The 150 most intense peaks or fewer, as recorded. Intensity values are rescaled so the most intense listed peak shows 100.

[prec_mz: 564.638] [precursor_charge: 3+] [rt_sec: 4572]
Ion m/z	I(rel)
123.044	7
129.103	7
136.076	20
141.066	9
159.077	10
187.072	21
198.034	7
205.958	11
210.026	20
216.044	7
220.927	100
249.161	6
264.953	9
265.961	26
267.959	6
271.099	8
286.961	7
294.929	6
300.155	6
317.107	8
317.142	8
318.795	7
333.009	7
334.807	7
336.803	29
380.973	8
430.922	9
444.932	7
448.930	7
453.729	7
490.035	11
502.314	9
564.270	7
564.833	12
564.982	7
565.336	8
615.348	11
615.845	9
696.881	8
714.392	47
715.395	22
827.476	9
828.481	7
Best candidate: GELYTTTVLPDKQAR [0.90]
Mods: none
Chemical formula: C74H122N20O25
Calculated monoisotopic mass: 1690.8890 Da
Matched intensity: 32%
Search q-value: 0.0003
Order taken from the database: G1-E2, T5-V8, P10-D11, K12-R15
Labelled peaks:
y6+	714.392
y6+ isotope	715.395
b2+	187.072
Y immonium	136.076
y11++	615.348
a2+	159.077
y7+	827.476
y11++ isotope	615.845
y4+	502.314
y12++	696.881
y7+ isotope	828.481
b3+	300.155

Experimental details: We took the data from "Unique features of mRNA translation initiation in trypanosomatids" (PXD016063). Species in the dataset: Leishmania tarentolae and Trypanosoma cruzi strain CL Brener. The digesting enzyme was trypsin. These spectra were measured on Q Exactive.